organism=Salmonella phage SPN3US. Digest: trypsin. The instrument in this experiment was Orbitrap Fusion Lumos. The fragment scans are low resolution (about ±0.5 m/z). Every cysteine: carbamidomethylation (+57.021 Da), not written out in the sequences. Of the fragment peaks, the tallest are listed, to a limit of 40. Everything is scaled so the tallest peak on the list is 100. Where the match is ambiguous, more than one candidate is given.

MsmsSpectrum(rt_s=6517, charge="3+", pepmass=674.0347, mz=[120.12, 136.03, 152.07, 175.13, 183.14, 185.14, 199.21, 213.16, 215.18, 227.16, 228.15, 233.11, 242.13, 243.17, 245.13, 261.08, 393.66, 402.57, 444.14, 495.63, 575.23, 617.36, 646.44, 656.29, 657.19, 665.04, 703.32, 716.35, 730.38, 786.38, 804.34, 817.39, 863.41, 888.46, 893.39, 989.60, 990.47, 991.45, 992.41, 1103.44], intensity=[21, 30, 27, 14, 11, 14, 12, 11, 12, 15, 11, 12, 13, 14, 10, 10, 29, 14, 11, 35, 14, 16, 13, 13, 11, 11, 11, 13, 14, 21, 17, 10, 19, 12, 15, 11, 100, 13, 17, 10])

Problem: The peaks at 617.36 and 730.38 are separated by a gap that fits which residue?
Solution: The gap comes to 113.02. The residue that fits is leucine or isoleucine (L/I), residue mass 113.08.

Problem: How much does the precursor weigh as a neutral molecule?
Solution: Computed: 2019.082 Da. Method: (m/z − 1.00728) × 3.

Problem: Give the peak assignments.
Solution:
y1: 175.13
y5: 617.36
y6: 730.38
y7: 893.39
y8: 990.47
y8²⁺: 495.63
y9: 1103.44
b5: 575.23
b6: 703.32
b7: 804.34
b4-H2O: 444.14
b7-H2O: 786.38
immonium Y: 136.03
y8 13C: 991.45

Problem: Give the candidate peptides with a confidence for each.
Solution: M[Oxidation]QSVLQTLLPYLNQSLR
Probability correct: 99%

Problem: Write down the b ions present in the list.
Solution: b5, b6 and b7.

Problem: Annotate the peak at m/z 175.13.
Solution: The signal at m/z 175.13 is annotated y1: the last residue (R), charge 1+.

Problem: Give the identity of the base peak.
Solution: The ion at m/z 990.47 is y8, corresponding to the last 8 residues (PYLNQSLR), charge 1+.